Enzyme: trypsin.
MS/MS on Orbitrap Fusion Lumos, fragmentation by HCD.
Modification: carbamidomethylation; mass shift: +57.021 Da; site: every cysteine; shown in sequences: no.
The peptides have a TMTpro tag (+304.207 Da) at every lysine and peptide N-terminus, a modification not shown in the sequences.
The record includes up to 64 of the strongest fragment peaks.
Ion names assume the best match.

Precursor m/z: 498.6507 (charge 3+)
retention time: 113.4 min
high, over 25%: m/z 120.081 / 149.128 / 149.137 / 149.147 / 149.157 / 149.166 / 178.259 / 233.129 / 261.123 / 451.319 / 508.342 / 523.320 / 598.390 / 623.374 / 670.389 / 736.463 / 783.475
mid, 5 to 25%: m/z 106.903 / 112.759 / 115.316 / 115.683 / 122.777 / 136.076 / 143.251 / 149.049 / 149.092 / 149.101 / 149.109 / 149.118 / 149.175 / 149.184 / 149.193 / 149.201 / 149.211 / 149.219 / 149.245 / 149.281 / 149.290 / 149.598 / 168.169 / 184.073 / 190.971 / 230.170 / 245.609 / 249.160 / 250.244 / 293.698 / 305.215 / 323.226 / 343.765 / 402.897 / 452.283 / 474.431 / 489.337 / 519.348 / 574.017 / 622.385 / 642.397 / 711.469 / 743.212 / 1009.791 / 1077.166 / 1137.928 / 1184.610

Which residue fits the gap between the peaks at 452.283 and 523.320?
Here the gap is 71.037, a match for alanine (A) with its residue mass of 71.037.

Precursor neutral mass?
From (m/z − 1.00728) × 3 we get 1492.930 Da.

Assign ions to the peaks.
immonium F	120.081
cleaved tag	305.215
y1	451.319
b1	452.283
b2	523.320
y2	598.390
a3	642.397
b3	670.389
y3	711.469
b4	783.475

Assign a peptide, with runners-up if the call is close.
FAFLLFK [99%]